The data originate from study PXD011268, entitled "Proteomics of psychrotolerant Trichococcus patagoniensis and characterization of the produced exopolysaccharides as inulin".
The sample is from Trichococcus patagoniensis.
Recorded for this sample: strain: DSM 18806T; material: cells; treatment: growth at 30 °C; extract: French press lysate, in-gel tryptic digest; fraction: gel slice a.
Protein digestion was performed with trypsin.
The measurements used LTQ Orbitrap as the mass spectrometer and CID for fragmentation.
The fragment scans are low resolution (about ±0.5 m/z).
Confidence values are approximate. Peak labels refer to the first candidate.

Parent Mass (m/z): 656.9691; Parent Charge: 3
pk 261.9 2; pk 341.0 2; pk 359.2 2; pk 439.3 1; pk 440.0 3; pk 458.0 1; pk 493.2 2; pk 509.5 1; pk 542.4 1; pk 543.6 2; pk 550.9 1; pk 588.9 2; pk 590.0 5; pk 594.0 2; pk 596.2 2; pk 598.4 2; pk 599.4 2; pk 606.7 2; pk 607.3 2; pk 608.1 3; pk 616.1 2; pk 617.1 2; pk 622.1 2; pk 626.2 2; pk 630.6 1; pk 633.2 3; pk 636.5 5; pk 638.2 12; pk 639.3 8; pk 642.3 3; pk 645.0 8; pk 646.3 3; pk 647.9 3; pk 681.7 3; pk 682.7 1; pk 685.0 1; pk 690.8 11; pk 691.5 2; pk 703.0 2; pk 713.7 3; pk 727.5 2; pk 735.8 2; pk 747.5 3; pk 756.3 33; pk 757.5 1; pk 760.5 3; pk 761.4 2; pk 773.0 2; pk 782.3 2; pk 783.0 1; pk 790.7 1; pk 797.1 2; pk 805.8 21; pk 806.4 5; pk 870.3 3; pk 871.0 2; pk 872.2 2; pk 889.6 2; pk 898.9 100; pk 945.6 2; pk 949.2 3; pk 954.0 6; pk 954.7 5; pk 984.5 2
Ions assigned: y5 = 607.3, y8 +TFE = 984.5, y12²⁺ = 690.8, y13²⁺ +M = 756.3, y14²⁺ +V = 805.8, y15²⁺ +E = 870.3, y16²⁺ +G = 898.9, b7-H2O = 642.3
Proposed sequence: ATGEVMAMGHTFEESMLK (confidence 99%)
Elemental formula: C83H133N21O28S3
Calculated mass: 1967.8791 Da
Error: +3.2 ppm
Bonds covered: 7 of 17
Order taken from the database: A1-T2, A7-H10, T11-E13, E14-K18